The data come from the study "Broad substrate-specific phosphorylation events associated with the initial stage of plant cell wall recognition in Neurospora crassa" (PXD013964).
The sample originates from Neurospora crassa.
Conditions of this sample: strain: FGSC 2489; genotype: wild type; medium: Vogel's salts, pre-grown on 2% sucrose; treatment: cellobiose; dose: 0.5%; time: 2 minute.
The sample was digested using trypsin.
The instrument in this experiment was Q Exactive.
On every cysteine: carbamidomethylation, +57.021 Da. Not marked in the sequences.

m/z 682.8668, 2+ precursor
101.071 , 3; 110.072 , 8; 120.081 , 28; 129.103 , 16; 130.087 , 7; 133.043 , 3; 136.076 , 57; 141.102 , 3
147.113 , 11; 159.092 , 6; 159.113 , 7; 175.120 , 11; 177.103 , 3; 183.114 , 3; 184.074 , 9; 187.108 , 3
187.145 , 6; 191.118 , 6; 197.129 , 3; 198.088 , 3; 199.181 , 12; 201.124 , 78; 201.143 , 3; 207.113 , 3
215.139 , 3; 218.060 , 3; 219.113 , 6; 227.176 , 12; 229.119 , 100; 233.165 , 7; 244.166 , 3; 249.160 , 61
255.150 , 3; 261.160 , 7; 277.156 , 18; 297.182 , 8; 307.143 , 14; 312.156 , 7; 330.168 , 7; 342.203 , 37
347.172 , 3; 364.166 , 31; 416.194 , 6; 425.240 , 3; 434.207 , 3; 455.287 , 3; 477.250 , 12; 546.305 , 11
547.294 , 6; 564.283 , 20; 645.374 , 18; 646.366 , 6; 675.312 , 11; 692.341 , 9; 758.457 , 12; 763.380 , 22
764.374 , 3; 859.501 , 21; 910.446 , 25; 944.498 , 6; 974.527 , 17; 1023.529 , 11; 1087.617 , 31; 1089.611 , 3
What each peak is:
147.113 → y1 +K
307.143 → y2 +C
364.166 → y3 +G
477.250 → y4 +I
564.283 → y5 +S
692.341 → y6 +Q
763.380 → y7 +A
910.446 → y8 +F
1023.529 → y9 +L
229.119 → b2 +DL
342.203 → b3 +L
455.287 → b4 +L
129.103 → y1-H2O
130.087 → y1-NH3
675.312 → y6-NH3
201.124 → a2
191.118 → int. FA-CO
199.181 → int. LL-CO
218.060 → int. GC
219.113 → int. FA
227.176 → int. LL
233.165 → int. LF-CO
261.160 → int. LF
347.172 → int. FAQ
434.207 → int. FAQS
101.071 → Imm-Q
120.081 → Imm-F
133.043 → Imm-C(cam)
Best candidate: DLLLFAQSIGCK (prob. 0.99)
Modifications: only the fixed ones
Monoisotopic mass: 1363.7170 Da
Mass error: +1.5 ppm
Backbone bonds with an ion: 10 of 11
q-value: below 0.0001
Protein: Peroxisomal dehydratase (NCU09138, Q7S2L1)
Residues: 21-32
Species: Neurospora crassa
Residues whose order the peaks leave open: D1-L2